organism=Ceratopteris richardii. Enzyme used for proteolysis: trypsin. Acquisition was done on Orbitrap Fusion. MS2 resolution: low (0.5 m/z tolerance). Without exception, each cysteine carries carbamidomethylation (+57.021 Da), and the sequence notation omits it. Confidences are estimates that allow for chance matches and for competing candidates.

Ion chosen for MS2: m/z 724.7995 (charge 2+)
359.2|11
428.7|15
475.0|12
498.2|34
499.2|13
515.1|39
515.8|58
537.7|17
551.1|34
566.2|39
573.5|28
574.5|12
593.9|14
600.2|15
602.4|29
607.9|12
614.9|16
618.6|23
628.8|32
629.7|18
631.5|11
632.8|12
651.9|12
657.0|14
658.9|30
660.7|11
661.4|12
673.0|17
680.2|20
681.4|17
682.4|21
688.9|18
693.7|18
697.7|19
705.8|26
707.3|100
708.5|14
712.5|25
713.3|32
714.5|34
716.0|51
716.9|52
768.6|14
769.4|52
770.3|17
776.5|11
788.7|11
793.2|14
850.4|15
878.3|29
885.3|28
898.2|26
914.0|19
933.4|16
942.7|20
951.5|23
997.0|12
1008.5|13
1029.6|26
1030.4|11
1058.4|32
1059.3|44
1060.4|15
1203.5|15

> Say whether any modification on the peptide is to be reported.
The answer is no.

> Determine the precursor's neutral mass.
(m/z − 1.00728) × 2 = 1447.584 Da.

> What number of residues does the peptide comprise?
It has 12 residues.

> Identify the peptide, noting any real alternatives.
AGYVCEGDVCYR
Assignment confidence: 0.99

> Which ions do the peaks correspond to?
y3+ 498.2, y5+ 712.5, y6+ 769.4, y7+ 898.2, y8+ 1058.4, b5+ 551.1, b6+ 680.2, b9+ 951.5, b9-H2O+ 933.4, p-H2O++ 716.0, y3+ iso1 499.2, y6+ iso1 770.3

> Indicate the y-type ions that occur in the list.
y3, y5, y6, y7 and y8.

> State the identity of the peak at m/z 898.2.
The signal at m/z 898.2 corresponds to y7+, namely the last 7 residues (EGDVCYR), charge 1+.